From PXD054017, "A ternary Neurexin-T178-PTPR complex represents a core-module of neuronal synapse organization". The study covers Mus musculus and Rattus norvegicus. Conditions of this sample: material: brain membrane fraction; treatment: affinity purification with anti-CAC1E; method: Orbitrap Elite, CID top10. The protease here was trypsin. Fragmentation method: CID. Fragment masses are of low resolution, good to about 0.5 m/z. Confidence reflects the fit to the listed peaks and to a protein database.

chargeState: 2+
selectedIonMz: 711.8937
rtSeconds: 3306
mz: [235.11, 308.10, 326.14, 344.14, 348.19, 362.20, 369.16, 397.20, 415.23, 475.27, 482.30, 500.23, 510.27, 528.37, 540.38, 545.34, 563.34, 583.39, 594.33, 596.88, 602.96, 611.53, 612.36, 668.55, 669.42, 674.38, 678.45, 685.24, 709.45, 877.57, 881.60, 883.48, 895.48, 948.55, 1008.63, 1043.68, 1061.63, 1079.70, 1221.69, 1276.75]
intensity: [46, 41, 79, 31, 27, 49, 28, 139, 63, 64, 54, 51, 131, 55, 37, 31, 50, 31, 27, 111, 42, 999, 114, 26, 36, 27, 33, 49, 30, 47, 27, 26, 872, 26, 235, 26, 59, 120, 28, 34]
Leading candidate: ETLAIWPHLSQK
Confidence in the match: 0.99
Calculated monoisotopic mass: 1421.7667 Da
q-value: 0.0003
Measured neutral mass: 1421.773 Da
Order not shown by the fragments: E1-T2, S10-K12
Assignments:
895.48 → y7
1008.63 → y8
397.20 → b4-H2O
510.27 → b5-H2O
1079.70 → y9
612.36 → y5
596.88 → y10(2+)
326.14 → b3-H2O
475.27 → y4
415.23 → b4
528.37 → b5
362.20 → y3
877.57 → y7-H2O
540.38 → y9(2+)
709.45 → y6
594.33 → y5-H2O
948.55 → b8
1043.68 → b9-H2O